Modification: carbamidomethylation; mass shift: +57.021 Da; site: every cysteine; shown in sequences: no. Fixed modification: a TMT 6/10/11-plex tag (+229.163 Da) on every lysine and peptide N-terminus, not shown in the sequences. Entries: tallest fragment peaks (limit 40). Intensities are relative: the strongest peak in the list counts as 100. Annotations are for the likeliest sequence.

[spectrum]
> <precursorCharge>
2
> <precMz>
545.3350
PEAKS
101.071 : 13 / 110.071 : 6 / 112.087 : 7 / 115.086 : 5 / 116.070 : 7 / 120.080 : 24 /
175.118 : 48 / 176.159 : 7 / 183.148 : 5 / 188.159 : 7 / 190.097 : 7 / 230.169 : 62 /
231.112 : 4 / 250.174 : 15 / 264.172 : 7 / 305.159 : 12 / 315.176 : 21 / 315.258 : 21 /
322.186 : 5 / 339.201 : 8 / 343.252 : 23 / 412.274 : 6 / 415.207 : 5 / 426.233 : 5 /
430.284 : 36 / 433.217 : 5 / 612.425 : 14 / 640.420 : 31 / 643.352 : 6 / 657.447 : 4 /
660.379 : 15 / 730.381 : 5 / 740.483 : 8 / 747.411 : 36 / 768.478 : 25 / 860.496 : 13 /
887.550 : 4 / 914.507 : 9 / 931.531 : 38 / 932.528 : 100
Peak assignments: 175.118 y1 +R, 322.186 y2 +F, 660.379 y5 +PIQ, 747.411 y6 +S, 343.252 b1 +I, 430.284 b2 +S, 640.420 b4 +PI, 768.478 b5 +Q, 305.159 y2-NH3, 433.217 y3-NH3, 643.352 y5-NH3, 730.381 y6-NH3, 412.274 b2-H2O, 315.258 a1, 612.425 a4, 740.483 a5, 339.201 int. PIQ, 426.233 int. SPIQ, 101.071 imm. Q, 112.087 imm. R-NH3, 120.080 imm. F, 230.169 tag ion
Call: ISPIQFR (near certain, 99%)
PTMs: only the fixed ones
Formula: C48[13C]4H85N12[15N]O12
Calculated monoisotopic mass: 1088.6545 Da
Precursor error: +0.9 ppm
Matched intensity: 61%
From protein: Coatomer subunit alpha (NEMVEDRAFT_v1g187173, A7S9A4)
Protein's organism: Nematostella vectensis
Measured neutral mass: 1088.655 Da

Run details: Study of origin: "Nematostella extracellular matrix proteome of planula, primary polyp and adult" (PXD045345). Species: Nematostella vectensis. Conditions of this sample: material: decellularized mesoglea (extracellular matrix). Enzymatic digestion was performed using trypsin. Data acquired on Q Exactive.